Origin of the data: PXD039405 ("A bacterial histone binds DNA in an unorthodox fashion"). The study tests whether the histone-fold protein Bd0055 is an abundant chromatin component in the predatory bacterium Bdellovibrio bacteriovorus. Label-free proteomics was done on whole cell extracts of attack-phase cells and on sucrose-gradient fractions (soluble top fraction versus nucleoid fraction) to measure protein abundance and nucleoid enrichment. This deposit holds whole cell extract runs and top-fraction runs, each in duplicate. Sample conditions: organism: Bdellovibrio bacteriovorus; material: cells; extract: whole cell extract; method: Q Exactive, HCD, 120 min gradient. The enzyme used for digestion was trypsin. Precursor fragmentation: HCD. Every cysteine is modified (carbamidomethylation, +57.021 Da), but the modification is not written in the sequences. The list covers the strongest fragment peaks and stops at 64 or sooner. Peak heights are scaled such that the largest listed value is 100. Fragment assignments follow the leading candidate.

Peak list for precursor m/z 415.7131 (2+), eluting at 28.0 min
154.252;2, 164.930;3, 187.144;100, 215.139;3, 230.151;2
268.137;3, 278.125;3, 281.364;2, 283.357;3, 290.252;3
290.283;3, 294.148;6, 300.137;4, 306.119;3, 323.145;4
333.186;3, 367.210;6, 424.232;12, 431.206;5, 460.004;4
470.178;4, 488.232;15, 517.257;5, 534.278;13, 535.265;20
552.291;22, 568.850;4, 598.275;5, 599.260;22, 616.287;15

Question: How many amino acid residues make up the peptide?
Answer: 7 residues.

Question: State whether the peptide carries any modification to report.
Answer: Yes. What should be reported: oxidation on M6.

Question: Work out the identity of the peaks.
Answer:
| m/z | ion |
|---|---|
| 294.148 | y(2) +M[Oxidation]K |
| 431.206 | y(3) +H |
| 488.232 | y(4) +G |
| 616.287 | y(5) +Q |
| 215.139 | b(2) +TL |
| 230.151 | y(2)-CH4SO |
| 367.210 | y(3)-CH4SO |
| 424.232 | y(4)-CH4SO |
| 552.291 | y(5)-CH4SO |
| 599.260 | y(5)-NH3 |
| 300.137 | y(5)-NH3²⁺ |
| 187.144 | a(2) |
| 323.145 | int(QGH) |
| 470.178 | int(QGHM[Oxidation]) |

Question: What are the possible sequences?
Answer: TLQGHM[Oxidation]K
ID confidence: 0.99